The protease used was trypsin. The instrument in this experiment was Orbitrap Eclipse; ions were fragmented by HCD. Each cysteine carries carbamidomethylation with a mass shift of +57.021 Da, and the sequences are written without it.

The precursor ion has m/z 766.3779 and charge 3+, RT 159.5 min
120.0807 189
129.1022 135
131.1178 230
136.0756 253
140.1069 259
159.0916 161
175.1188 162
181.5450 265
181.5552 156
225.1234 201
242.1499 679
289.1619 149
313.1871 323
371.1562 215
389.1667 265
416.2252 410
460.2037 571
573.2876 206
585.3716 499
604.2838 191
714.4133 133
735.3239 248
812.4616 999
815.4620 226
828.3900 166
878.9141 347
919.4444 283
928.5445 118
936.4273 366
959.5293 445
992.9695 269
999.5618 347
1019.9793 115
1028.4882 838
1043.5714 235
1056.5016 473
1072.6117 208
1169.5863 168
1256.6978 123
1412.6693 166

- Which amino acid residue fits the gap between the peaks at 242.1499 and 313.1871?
  Measured gap 71.0372 versus residue mass 71.0371: a match to alanine (A).

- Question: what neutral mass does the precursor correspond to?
  M = (m/z − 1.00728) × 3 = 2296.112 Da.

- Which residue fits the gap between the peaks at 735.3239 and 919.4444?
  Delta = 184.1205; match: lysine (K) with propionylation (residue mass 184.1212).

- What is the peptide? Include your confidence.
  LQALDTGWNELHK(prop)MWENR
Conf.: 90%
Could also be: none

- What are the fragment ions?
  159.0916 (Imm-W); 175.1188 (y1); 225.1234 (b2-NH3); 242.1499 (b2); 289.1619 (y2); 313.1871 (b3); 604.2838 (y4); 735.3239 (y5); 828.3900 (y12²⁺); 878.9141 (y13²⁺); 919.4444 (y6); 936.4273 (y14²⁺); 992.9695 (y15²⁺); 1019.9793 (y16-NH3²⁺); 1028.4882 (y16²⁺); 1056.5016 (y7); 1169.5863 (y8); 1412.6693 (y10)

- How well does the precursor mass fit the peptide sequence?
  The calculated value is m/z 766.3759, and the resulting error is +2.6 ppm.

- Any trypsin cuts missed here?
  Missed sites: 0.

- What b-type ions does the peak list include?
  b2 and b3.

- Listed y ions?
  y1, y2, y4, y5, y6, y7, y8, y10, y12, y13, y14, y15 and y16.